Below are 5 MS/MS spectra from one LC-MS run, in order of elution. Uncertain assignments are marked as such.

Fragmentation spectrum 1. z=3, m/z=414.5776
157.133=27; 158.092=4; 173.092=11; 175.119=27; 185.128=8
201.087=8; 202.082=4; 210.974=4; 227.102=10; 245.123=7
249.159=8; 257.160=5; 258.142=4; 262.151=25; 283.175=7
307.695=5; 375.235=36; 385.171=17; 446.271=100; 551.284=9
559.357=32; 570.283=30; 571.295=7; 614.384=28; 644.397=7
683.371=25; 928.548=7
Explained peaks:
175.119: y1 +R
262.151: y2 +S
375.235: y3 +I
446.271: y4 +A
559.357: y5 +L
283.175: b2 +(+57.02)-KP
570.283: b5 +TGE
683.371: b6 +I
158.092: y1-NH3
245.123: y2-NH3
157.133: int LA-CO
185.128: int LA
385.171: int PTGE
Ranked matches:
1. (+57.02)-KPTGEILAISR [0.45]
2. K(+57.02)PTGEILAISR [0.15]
3. KPTGE(+57.02)ILAISR [0.10]
4. other [0.30]
Positional isomers that this scan does not fully resolve.

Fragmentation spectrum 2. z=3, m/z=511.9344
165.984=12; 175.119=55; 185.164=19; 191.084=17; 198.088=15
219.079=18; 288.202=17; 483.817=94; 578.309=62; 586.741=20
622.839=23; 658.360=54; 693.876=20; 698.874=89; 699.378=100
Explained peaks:
175.119: y1 +R
288.202: y2 +L
622.839: y10^2+
658.360: y11^2+ +A
693.876: y12^2+ +A
219.079: b2 +M(+15.99)A
191.084: a2
Ranked matches:
1. M(+15.99)AAC(+57.02)LRDGEIILR [0.65]
2. M(+15.99)AAC(+57.02)LRD(+14.02)GDIILR [0.10]
3. M(+15.99)AAC(+57.02)LRDGD(+14.02)IILR [0.10]
4. M(+15.99)AAC(+57.02)LR(+14.02)DGDIILR [0.05]

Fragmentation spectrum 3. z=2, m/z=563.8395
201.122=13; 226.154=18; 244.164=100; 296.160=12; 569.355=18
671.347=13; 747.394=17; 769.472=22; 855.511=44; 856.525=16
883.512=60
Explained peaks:
244.164: y2 +PK
569.355: b4
769.472: b6 +LS
883.512: b7 +N
226.154: y2-H2O
201.122: int LS
Ranked matches:
1. R(+14.02)WVLLSNPK [0.35]
2. other [0.65]

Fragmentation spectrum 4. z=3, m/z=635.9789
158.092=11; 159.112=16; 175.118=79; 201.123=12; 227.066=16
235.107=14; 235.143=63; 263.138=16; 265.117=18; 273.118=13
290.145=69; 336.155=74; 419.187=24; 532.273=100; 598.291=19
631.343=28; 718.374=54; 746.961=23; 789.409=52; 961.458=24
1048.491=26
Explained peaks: none made
Ranked matches: unassigned

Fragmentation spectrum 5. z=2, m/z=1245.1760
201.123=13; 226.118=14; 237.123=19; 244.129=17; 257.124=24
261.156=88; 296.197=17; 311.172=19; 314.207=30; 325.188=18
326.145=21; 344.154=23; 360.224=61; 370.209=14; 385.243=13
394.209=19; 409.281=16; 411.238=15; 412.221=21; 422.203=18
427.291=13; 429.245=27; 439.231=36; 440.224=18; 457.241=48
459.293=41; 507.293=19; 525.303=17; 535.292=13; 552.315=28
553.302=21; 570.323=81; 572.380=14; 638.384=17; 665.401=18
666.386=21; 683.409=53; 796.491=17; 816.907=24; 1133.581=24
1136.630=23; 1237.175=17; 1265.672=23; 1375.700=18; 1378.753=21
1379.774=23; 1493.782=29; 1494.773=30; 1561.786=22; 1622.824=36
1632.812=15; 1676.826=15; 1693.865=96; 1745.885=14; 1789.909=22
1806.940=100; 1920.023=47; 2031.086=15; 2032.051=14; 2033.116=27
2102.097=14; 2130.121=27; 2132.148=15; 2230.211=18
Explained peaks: none made
Ranked matches: not identified

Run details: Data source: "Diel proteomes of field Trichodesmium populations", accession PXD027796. Recorded for this sample: organism: Trichodesmium; material: colonies of mixed morphology; setting: open ocean surface, subtropical Atlantic; extract: SDS protein extract, tryptic digest. The protein sample was treated with trypsin for digestion. Instrument used: Q Exactive HF.